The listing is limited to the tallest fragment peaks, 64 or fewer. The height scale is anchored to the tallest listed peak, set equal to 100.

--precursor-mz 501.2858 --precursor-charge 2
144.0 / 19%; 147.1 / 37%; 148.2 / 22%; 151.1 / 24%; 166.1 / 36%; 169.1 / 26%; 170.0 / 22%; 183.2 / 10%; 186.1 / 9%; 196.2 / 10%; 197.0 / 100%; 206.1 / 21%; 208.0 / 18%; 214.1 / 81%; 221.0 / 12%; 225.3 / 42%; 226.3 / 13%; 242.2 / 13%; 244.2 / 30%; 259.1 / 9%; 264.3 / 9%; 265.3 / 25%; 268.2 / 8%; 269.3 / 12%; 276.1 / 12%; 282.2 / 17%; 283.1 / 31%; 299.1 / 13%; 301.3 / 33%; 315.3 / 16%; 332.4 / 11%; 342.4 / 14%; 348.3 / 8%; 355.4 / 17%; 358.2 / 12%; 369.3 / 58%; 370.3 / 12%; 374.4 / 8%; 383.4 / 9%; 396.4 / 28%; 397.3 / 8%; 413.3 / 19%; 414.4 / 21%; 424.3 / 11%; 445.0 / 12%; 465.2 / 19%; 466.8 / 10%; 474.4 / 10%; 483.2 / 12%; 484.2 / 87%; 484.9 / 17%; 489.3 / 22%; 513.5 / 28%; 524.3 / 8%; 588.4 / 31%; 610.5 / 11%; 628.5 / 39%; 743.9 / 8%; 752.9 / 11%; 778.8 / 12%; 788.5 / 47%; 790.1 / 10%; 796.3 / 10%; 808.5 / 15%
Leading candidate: VNSLVDNLK
Conf.: very high, 99%
Calculated monoisotopic mass: 1000.5553 Da; Backbone bonds with an ion: 6 of 8; Species: Mus musculus; Precursor neutral mass: 1000.557 Da; Residues the ladder does not order: V1-N2, N7-L8
Matched peaks: 147.1 is y1; 374.4 is y3; 489.3 is y4; 588.4 is y5; 788.5 is y7; 214.1 is b2; 301.3 is b3; 414.4 is b4; 513.5 is b5; 628.5 is b6; 242.2 is y2-H2O; 196.2 is b2-H2O; 283.1 is b3-H2O; 186.1 is a2

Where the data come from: Sample source (organism): Mus musculus. Peptides were produced with trypsin as the protease. Note that the data were acquired on LTQ Orbitrap Elite with CID fragmentation. Expect fragment mass errors of up to 0.5 m/z.